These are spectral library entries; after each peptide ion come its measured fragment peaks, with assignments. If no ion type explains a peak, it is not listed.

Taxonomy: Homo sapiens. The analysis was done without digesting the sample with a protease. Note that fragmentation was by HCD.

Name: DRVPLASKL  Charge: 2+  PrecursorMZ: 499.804
-----
x=132.102, height=10, label=y1
x=234.634, height=7, label=b4(2+)
x=243.170, height=7, label=y2-NH3
x=255.109, height=69, label=b2-NH3
x=260.197, height=32, label=y2
x=272.136, height=49, label=b2
x=347.231, height=12, label=y3
x=371.204, height=19, label=b3
x=553.344, height=15, label=a5
x=581.340, height=46, label=b5
x=624.385, height=48, label=a6
x=652.378, height=98, label=b6
x=711.415, height=51, label=a7
x=721.398, height=25, label=b7-H2O
x=722.388, height=8, label=b7-NH3
x=739.411, height=100, label=b7
-----
Probability correct: 0.99

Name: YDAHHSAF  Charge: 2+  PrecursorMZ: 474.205
-----
x=110.071, height=38, label=immonium H
x=120.081, height=29, label=immonium F
x=136.076, height=100, label=immonium Y
x=159.076, height=6, label=internal SA
x=166.087, height=34, label=y1
x=225.098, height=22, label=internal HS
x=237.123, height=8, label=y2
x=251.103, height=18, label=a2
x=275.126, height=6, label=internal HH
x=279.098, height=17, label=b2
x=324.131, height=8, label=internal DAH
x=347.141, height=11, label=b6-H2O(2+)
x=356.147, height=12, label=b6(2+)
x=382.660, height=7, label=b7-H2O(2+)
x=391.666, height=7, label=b7(2+)
x=433.193, height=13, label=internal AHHS
x=461.210, height=18, label=y4
x=596.256, height=9, label=a5
x=598.273, height=6, label=y5
x=624.253, height=7, label=b5
x=669.308, height=10, label=y6
x=711.286, height=9, label=b6
x=782.322, height=6, label=b7
x=784.338, height=17, label=y7
-----
Probability correct: 0.99

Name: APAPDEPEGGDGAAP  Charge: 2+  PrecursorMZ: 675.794
-----
x=116.071, height=100, label=y1
x=169.097, height=4, label=b2
x=173.055, height=3, label=internal GD
x=187.107, height=34, label=y2
x=230.077, height=7, label=internal GGD
x=240.134, height=7, label=b3
x=287.097, height=4, label=internal GGDG
x=342.129, height=6, label=internal PDE
x=413.166, height=3, label=internal APDE
x=452.215, height=4, label=b5
x=456.169, height=6, label=internal PEGGD
x=510.220, height=5, label=internal PAPDE
x=513.196, height=9, label=internal PEGGDG
x=568.224, height=5, label=internal PDEPE
x=581.257, height=21, label=b6
x=607.270, height=3, label=internal PAPDEP
x=655.267, height=3, label=y8-H2O
x=807.348, height=12, label=b8
x=864.374, height=5, label=b9
x=996.391, height=7, label=y11-H2O
x=1036.422, height=5, label=b11
x=1075.430, height=5, label=b12-H2O
x=1093.441, height=41, label=b12
x=1136.491, height=6, label=a13
x=1146.468, height=9, label=b13-H2O
x=1164.483, height=27, label=b13
x=1207.523, height=5, label=a14
x=1217.518, height=6, label=b14-H2O
x=1235.512, height=19, label=b14
-----
Probability correct: 0.99